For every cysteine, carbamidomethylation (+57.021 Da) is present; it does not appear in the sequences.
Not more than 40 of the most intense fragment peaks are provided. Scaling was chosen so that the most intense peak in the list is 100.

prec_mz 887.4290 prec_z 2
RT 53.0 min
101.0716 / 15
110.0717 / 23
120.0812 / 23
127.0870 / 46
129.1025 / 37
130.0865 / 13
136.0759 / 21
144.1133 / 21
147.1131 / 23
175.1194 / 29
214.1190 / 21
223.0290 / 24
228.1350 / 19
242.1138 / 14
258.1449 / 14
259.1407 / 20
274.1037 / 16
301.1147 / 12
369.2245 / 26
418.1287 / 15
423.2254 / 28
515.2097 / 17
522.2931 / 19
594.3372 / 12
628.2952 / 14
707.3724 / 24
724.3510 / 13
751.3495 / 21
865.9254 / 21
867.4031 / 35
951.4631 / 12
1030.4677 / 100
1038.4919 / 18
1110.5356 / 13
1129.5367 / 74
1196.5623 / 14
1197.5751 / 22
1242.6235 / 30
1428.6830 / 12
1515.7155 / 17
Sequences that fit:
1. [+43.0058]-KSSGEIVYCGQVFEK	98%
PTMs: carbamylation on the N-terminus
Molecular formula: C77H120N20O26S
Theoretical neutral mass: 1772.8403 Da
Precursor error: +1.8 ppm
Bonds covered: 10 of 14
Source protein: Large ribosomal subunit protein eL20 (RPL18A, Q02543)
Protein positions: 56-70
Observed mass: 1772.843 Da
Assignments:
101.0716 / 15 imm Q
110.0717 / 23 none
120.0812 / 23 imm F
127.0870 / 46 none
129.1025 / 37 y1-18
130.0865 / 13 y1-17
136.0759 / 21 imm Y
144.1133 / 21 a1
147.1131 / 23 y1
175.1194 / 29 none
214.1190 / 21 none
223.0290 / 24 none
228.1350 / 19 internal-QV
242.1138 / 14 b2-17
258.1449 / 14 y2-18
259.1407 / 20 b2
274.1037 / 16 internal-SGE
301.1147 / 12 none
369.2245 / 26 none
418.1287 / 15 none
423.2254 / 28 y3
515.2097 / 17 b5-17
522.2931 / 19 y4
594.3372 / 12 none
628.2952 / 14 b6-17
707.3724 / 24 y6
724.3510 / 13 none
751.3495 / 21 none
865.9254 / 21 none
867.4031 / 35 y7
951.4631 / 12 none
1030.4677 / 100 y8
1038.4919 / 18 none
1110.5356 / 13 none
1129.5367 / 74 y9
1196.5623 / 14 none
1197.5751 / 22 none
1242.6235 / 30 y10
1428.6830 / 12 y12
1515.7155 / 17 y13

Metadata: Sampled organism(s): Homo sapiens. The sample: material: kidney tissue; method: LC-MS/MS, Q Exactive HF. Peptides were produced with trypsin as the protease. Peptide fragmentation: HCD.